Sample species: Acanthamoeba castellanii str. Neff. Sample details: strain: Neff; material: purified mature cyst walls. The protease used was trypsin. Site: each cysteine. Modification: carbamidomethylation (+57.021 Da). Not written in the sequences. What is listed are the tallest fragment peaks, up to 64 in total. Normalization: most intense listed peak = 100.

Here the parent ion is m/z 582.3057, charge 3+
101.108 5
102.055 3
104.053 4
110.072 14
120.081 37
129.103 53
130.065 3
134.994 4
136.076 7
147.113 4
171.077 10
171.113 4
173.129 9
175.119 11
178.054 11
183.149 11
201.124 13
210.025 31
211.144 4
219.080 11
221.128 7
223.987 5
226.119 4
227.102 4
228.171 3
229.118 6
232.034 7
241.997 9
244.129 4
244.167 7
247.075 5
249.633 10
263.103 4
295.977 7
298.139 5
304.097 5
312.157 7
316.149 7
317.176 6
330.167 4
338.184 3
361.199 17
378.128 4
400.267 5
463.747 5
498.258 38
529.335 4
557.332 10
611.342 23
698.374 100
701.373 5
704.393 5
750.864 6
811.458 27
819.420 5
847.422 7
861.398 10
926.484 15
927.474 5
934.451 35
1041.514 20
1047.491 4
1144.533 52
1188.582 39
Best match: KVESLFDDISLHWR - very strong, 99%
Calculated mass: 1743.8944 Da
Precursor mass error: +0.5 ppm
Explained intensity: 62%
Backbone bonds with an ion: 10 of 13
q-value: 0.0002
Organism: Acanthamoeba castellanii
Neutral mass: 1743.895 Da
Fragment matches: 101.108 = a1, 102.055 = Imm-E, 110.072 = Imm-H, 120.081 = Imm-F, 173.129 = int. SL-CO, 175.119 = y1, 201.124 = int. SL, 211.144 = b2-NH3, 228.171 = b2, 229.118 = int. VE, 249.633 = y3^2, 263.103 = int. FD, 298.139 = int. VES-H2O, 312.157 = int. ESL-H2O, 316.149 = int. VES, 330.167 = int. ESL, 338.184 = int. SLH, 361.199 = y2, 378.128 = int. FDD, 463.747 = y7^2, 498.258 = y3, 529.335 = a5, 557.332 = b5, 611.342 = y4, 698.374 = y5, 704.393 = b6, 750.864 = y12-NH3^2, 811.458 = y6, 819.420 = b7, 926.484 = y7, 934.451 = b8, 1041.514 = y8, 1188.582 = y9